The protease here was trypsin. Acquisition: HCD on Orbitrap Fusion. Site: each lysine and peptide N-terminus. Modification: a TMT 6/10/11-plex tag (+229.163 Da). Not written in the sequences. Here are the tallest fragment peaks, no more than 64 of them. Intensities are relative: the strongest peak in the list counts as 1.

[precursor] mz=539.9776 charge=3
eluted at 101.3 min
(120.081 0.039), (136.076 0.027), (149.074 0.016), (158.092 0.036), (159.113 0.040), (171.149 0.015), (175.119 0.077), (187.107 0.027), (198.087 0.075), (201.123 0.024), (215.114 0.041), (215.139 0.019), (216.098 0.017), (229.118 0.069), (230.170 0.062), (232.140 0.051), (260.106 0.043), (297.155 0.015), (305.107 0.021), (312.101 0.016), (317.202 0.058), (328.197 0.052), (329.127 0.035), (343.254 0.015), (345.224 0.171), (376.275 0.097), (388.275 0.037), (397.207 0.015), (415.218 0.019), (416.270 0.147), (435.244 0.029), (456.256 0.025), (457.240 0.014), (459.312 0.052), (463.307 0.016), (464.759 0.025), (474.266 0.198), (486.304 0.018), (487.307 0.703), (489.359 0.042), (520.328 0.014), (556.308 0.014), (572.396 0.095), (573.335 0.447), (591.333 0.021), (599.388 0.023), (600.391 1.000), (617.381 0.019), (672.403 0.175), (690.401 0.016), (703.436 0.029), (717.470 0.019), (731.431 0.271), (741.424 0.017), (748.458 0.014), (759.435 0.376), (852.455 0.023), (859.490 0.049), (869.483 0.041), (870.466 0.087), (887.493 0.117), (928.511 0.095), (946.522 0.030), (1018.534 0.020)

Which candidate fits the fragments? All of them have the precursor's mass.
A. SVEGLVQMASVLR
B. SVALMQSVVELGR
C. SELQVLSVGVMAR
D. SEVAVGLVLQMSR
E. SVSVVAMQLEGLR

(B)
Matched b and y ions: 3 for A, 16 for B, 2 for C, 2 for D and 5 for E.

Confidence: 99%
Explained peaks: 158.09 [y(1)-NH3]; 159.11 [int SV-CO]; 175.12 [y(1)]; 187.11 [int SV]; 198.09 [int QS-H2O]; 201.12 [int VE-CO]; 215.11 [y(2)-NH3]; 216.10 [int QS]; 229.12 [int VE]; 230.17 [tag ion]; 232.14 [y(2)]; 260.11 [int MQ]; 317.20 [b(1)]; 328.20 [y(3)-NH3]; 345.22 [y(3)]; 388.28 [a(2)]; 415.22 [int SVVE]; 416.27 [b(2)]; 435.24 [y(8)-H2O++]; 456.26 [y(4)-H2O]; 457.24 [y(4)-NH3]; 459.31 [a(3)]; 474.27 [y(4)]; 487.31 [b(3)]; 556.31 [y(5)-NH3]; 572.40 [a(4)]; 573.34 [y(5)]; 600.39 [b(4)]; 672.40 [y(6)]; 703.44 [a(5)]; 731.43 [b(5)]; 741.42 [y(7)-H2O]; 759.44 [y(7)]; 859.49 [b(6)]; 869.48 [y(8)-H2O]; 870.47 [y(8)-NH3]; 887.49 [y(8)]; 928.51 [b(7)-H2O]; 946.52 [b(7)]; 1018.53 [y(9)]